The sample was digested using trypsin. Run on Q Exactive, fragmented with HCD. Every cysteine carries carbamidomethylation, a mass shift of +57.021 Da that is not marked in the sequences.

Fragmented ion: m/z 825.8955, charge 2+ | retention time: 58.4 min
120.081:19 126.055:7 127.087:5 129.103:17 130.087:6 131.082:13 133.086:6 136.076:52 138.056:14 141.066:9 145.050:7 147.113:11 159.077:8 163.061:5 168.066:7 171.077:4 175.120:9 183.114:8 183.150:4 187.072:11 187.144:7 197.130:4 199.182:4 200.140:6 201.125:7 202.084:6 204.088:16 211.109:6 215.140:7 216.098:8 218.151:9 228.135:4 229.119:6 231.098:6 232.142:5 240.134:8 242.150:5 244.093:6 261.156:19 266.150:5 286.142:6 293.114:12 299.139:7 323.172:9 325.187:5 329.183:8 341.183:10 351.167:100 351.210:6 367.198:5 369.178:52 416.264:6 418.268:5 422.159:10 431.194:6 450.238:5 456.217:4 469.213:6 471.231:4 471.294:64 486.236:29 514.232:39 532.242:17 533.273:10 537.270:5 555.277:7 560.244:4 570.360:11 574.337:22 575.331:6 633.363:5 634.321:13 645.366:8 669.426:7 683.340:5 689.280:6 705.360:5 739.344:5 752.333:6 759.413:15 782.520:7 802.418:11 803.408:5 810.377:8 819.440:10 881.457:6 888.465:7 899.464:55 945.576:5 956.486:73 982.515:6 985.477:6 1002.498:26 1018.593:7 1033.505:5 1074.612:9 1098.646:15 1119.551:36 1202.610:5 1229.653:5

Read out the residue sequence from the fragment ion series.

The precursor, m/z 825.8955 with charge state 2+, has neutral mass 1649.776 Da.

y series, C-terminal end first, starting from the mass of water plus a proton (19.018):
y1 147.113: +128.095 = K
y2 218.151: +71.038 = A
y4 533.273: +315.122 = a gap, perhaps E + W
y5 634.321: +101.048 = T
y6 705.360: +71.039 = A
y7 802.418: +97.058 = P
y8 899.464: +97.046 = P
y9 956.486: +57.022 = G
y10 1119.551: +163.065 = Y
What is left from the last y ion to MH+: 531.23 = a gap of unknown composition

b ions, from the N-terminus, starting at a proton (1.007):
b ion 211.109: +210.102 = a gap of unknown composition
b ion 369.178: +158.069 = a gap, perhaps A + S, or G + T
b ion 532.242: +163.064 = Y
b ion 752.333: +220.091 = a gap, perhaps G + Y

Putting the steps together: [210.102 Da][158.069 Da]YYGPPAT[315.122 Da]AK. This is not a full sequence.

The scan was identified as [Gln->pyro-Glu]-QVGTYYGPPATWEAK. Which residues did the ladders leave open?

Gap 210.102 -> [Gln->pyro-Glu]-QV (210.100)
Gap 158.069 -> GT (158.069)
Gap 315.122 -> WE (315.122)
Total: 1649.773 Da calculated, 1649.776 Da from the precursor.

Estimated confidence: 99%
Fragment matches:
| m/z | ion |
|---|---|
| 351.167 | b4-H2O |
| 956.486 | y9 |
| 899.464 | y8 |
| 369.178 | b4 |
| 136.076 | immonium Y |
| 514.232 | b5-H2O |
| 1119.551 | y10 |
| 532.242 | b5 |
| 129.103 | y1-H2O |
| 131.082 | int GT-CO |
| 634.321 | y5 |
| 802.418 | y7 |
| 147.113 | y1 |
| 341.183 | a4 |
| 533.273 | y4 |
| 141.066 | int GT-H2O |
| 323.172 | int GPPA |
| 218.151 | y2 |
| 159.077 | int GT |
| 183.114 | a2 |
| 329.183 | y3-H2O |
| 240.134 | a3 |
| 201.125 | y2-NH3 |
| 881.457 | y8-H2O |
| 752.333 | b7 |
| 200.140 | y2-H2O |
| 130.087 | y1-NH3 |
| 211.109 | b2 |
| 450.238 | y8++ |
| 266.150 | int PPA |
| 683.340 | y12-H2O++ |
| 705.360 | y6 |
| 367.198 | int PPAT |